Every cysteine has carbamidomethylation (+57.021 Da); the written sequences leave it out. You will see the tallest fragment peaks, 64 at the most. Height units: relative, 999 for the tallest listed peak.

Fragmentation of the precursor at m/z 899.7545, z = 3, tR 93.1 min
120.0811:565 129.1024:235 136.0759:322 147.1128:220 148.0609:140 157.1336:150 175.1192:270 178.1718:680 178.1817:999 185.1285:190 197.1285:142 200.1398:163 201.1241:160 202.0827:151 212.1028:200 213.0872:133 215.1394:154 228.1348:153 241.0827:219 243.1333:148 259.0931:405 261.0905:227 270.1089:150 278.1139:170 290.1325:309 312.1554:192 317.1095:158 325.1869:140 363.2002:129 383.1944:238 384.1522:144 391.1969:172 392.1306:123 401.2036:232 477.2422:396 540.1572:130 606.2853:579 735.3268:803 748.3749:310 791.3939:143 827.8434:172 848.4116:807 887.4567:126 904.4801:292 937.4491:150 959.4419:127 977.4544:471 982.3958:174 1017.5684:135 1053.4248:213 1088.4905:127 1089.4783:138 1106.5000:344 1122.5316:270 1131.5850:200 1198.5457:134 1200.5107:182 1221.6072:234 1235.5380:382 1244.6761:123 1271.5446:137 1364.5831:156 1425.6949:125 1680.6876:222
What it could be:
1. ALDTLYNIISNDEEEELEENSTR (confidence 99%)
Modified residues: none
Chemical formula: C112H177N29O48
Calculated monoisotopic mass: 2696.2301 Da
Error: +4.3 ppm
Matched intensity: 56%
Backbone bonds with an ion: 15 of 22
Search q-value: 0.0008
Species: Mus musculus
Neutral mass: 2696.242 Da
Fragment assignments: 136.0759 Imm-Y; 157.1336 a2; 175.1192 y1; 185.1285 b2; 197.1285 int. TL-H2O; 200.1398 int. NI-CO; 201.1241 int. IS; 202.0827 int. SN; 215.1394 int. TL; 228.1348 int. NI; 241.0827 int. EE-H2O; 243.1333 int. EL; 259.0931 int. EE; 278.1139 int. YN; 317.1095 int. SND; 363.2002 y3; 383.1944 b4-H2O; 391.1969 int. LYN; 401.2036 b4; 477.2422 y4; 606.2853 y5; 735.3268 y6; 791.3939 b7; 848.4116 y7; 887.4567 b8-NH3; 904.4801 b8; 959.4419 y8-H2O; 977.4544 y8; 1017.5684 b9; 1088.4905 y9-H2O; 1089.4783 y9-NH3; 1106.5000 y9; 1235.5380 y10; 1364.5831 y11; 1680.6876 y14

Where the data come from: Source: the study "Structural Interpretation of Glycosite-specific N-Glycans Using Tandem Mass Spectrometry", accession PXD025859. Proteolytic enzyme: trypsin. MS/MS on Orbitrap Fusion Lumos, fragmentation by HCD.